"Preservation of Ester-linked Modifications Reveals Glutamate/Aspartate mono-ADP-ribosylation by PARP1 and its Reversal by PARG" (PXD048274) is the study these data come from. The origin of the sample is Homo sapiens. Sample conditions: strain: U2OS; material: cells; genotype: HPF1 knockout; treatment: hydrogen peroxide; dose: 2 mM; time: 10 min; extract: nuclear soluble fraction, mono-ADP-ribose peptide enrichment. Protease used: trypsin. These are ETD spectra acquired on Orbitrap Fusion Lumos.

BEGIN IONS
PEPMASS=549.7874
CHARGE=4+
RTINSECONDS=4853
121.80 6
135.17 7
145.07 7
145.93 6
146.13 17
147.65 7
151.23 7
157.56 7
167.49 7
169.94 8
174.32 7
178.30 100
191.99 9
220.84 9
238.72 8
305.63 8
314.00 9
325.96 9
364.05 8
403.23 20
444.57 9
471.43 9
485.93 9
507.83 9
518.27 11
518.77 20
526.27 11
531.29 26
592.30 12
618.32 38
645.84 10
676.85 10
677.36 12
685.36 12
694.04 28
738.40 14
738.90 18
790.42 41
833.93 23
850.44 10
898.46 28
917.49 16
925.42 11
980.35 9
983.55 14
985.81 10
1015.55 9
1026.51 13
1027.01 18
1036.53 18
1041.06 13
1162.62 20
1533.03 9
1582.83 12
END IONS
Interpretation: KEQQSNIAVFQGKKITFDD [firm]
Modifications: none
Elemental formula: C97H154N26O32
Calculated mass: 2195.1222 Da
Cleavages seen: 11 of 18
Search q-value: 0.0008
From protein: Serum response factor-binding protein 1 (SRFBP1, Q8NEF9)
Residues: 411-429
Order taken from the database: E2-Q3, N6-I7, A8-V9, K14-D18
Matched peaks: {"c1": 146.13, "c3": 403.23, "z9++": 518.27, "c4": 531.29, "c5": 618.32, "c11++": 645.84, "z12++": 676.85, "z12++ isotope": 677.36, "c18+++": 694.04, "c13++": 738.40, "c13++ isotope": 738.90, "z14++": 790.42, "z15++": 833.93, "z7": 850.44, "c9": 1015.55, "z18++": 1026.51, "z18++ isotope": 1027.01, "z9+H": 1036.53, "c10": 1162.62}